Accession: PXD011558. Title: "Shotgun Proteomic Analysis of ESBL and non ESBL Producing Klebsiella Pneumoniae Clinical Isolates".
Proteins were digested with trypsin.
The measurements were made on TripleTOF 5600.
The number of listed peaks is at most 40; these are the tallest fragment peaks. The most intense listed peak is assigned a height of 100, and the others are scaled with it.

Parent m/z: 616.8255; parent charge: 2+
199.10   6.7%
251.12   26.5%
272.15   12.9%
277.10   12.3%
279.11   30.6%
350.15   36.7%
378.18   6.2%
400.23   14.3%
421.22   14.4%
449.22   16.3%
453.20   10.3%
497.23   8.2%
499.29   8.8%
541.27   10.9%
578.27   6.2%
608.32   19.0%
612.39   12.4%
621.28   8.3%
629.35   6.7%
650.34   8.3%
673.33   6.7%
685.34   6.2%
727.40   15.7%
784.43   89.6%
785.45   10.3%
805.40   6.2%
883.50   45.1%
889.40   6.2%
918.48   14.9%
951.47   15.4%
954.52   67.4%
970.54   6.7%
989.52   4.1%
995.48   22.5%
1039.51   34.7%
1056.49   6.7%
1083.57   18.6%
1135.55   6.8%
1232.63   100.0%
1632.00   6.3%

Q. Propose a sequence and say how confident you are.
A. MFAVGDLVQPR
Match confidence: probable, 90%

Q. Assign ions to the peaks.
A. [(251.12, "a2"), (279.11, "b2"), (350.15, "b3"), (400.23, "y3"), (449.22, "b4"), (499.29, "y4"), (608.32, "p-17^2+"), (612.39, "y5"), (621.28, "b6"), (727.40, "y6"), (784.43, "y7"), (883.50, "y8"), (954.52, "y9"), (1083.57, "y10-18"), (1232.63, "p")]

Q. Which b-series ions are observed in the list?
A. b2, b3, b4 and b6.

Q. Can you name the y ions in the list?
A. y3, y4, y5, y6, y7, y8 and y9.

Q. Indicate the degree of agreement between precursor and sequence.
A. Using the theoretical m/z of 616.8264, one obtains an error of -1.5 ppm.

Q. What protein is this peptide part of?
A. Uncharacterized protein (NCTC5047_05449, A0A377XQD4), residues 1 to 11 (shared; other genes: 2).